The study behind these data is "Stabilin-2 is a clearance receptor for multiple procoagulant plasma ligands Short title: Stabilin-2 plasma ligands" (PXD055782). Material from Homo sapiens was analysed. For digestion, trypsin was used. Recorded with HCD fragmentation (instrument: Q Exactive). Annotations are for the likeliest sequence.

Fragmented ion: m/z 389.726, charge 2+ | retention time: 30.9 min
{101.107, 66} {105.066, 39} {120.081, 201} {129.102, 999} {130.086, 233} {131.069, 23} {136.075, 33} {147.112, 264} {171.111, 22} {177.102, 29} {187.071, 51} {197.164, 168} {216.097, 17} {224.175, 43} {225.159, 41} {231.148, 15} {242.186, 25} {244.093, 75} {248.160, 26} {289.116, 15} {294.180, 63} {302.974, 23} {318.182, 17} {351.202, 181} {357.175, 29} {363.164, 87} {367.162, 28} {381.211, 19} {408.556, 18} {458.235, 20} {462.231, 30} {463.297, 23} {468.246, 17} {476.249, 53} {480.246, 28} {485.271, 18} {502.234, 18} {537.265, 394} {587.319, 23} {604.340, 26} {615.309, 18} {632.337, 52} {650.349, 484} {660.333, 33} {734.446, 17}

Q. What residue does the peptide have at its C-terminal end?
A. Lysine, i.e. K.

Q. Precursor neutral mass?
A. 777.437 Da, calculated as (m/z − 1.00728) × 2.

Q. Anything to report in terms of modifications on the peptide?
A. None.

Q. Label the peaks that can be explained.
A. 129.102 [y1-H2O]; 650.349 [y6]; 537.265 [y5]; 147.112 [y1]; 130.086 [y1-NH3]; 120.081 [imm(F)]; 351.202 [y3]; 244.093 [internal-GEG]; 101.107 [a1]; 294.180 [y2]; 632.337 [b6]; 187.071 [internal-GE]; 224.175 [b2-H2O]; 225.159 [b2-NH3]; 462.231 [y4-H2O]; 357.175 [internal-LGEG]; 480.246 [y4]; 604.340 [a6]; 242.186 [b2]; 171.111 [internal-LG]; 381.211 [p-NH3²⁺]; 615.309 [b6-NH3]; 485.271 [b5]; 468.246 [b5-NH3]

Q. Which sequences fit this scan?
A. KLGEGFK
Certainty: 99%
Other possibilities: none

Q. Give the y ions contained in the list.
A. y1, y2, y3, y4, y5 and y6.